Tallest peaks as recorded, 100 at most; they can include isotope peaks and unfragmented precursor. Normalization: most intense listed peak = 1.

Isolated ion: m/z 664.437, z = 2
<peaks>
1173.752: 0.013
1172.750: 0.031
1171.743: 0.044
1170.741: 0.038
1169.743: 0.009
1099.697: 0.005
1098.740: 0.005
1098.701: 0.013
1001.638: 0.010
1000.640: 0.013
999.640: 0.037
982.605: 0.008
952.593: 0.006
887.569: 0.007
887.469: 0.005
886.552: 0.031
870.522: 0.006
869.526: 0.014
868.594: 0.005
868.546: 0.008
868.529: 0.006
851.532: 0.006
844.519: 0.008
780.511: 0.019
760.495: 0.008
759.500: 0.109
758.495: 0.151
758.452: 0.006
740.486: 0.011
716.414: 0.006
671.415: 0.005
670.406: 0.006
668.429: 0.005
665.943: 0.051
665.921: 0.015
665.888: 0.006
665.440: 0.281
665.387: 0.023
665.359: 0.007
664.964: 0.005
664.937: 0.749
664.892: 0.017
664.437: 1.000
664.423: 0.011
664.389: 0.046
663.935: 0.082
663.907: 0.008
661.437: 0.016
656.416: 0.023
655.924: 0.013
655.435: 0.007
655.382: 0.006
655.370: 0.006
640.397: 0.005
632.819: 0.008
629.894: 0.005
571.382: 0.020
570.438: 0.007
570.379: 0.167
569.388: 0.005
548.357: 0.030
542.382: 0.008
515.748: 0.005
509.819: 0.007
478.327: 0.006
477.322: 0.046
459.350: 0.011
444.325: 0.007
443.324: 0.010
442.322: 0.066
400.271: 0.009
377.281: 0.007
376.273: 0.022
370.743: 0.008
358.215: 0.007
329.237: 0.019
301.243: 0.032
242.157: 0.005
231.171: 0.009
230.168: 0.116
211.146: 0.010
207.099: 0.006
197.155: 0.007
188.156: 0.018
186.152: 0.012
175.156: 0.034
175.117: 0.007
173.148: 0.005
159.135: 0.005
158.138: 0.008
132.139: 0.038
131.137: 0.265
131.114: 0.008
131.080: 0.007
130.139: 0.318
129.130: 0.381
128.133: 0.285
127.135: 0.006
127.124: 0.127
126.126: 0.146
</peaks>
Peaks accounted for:
| m/z | ion |
|---|---|
| 376.273 | y1 +K(tmt) |
| 477.322 | y2 +T |
| 548.357 | y3 +A |
| 661.437 | y4 +L |
| 758.495 | y5 +P |
| 886.552 | y6 +Q |
| 999.640 | y7 +L |
| 329.237 | b1 +(tmt)-V |
| 442.322 | b2 +L |
| 570.379 | b3 +Q |
| 780.511 | b5 +PL |
| 952.593 | b7 +AT |
| 740.486 | y5-H2O |
| 370.743 | y5-H2O²⁺ |
| 868.546 | y6-H2O |
| 869.526 | y6-NH3 |
| 982.605 | y7-NH3 |
| 301.243 | a1 |
| 542.382 | a3 |
| 655.435 | precursor-H2O²⁺ |
| 655.924 | precursor-NH3²⁺ |
| 664.437 | precursor²⁺ |
| 230.168 | cleaved tag |
| 126.126 | reporter |
| 127.124 | reporter |
| 127.135 | reporter |
| 128.133 | reporter |
| 129.130 | reporter |
| 130.139 | reporter |
| 131.137 | reporter |
| 132.139 | reporter 13C |
| 231.171 | cleaved tag 13C |
| 443.324 | b2 13C |
| 478.327 | y2 13C |
| 571.382 | b3 13C |
| 664.937 | precursor²⁺ 13C |
| 759.500 | y5 13C |
| 870.522 | y6-NH3 13C |
| 1000.640 | y7 13C |
| 1001.638 | y7 13C2 |
Likeliest peptide: (tmt)-VLQPLATK(tmt)
Posterior probability: 0.99
Mods: a TMT 6/10/11-plex tag on the N-terminus and a TMT 6/10/11-plex tag on K8
Molecular formula: C56[13C]8H112N12[15N]2O15
Theoretical neutral mass: 1326.8641 Da
Explained intensity: 81%
Neutral mass: 1326.859 Da

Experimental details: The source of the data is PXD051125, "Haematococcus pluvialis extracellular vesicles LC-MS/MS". Experimental condition: organism: Haematococcus pluvialis; material: extracellular vesicles from culture medium; treatment: high light (350 µmol/m2/s) and sodium acetate (45 mM) stress; extract: exosome protein extraction kit, tryptic peptides; method: TMT labelling, HPLC fractionation, LC-MS/MS. Proteins were digested with trypsin.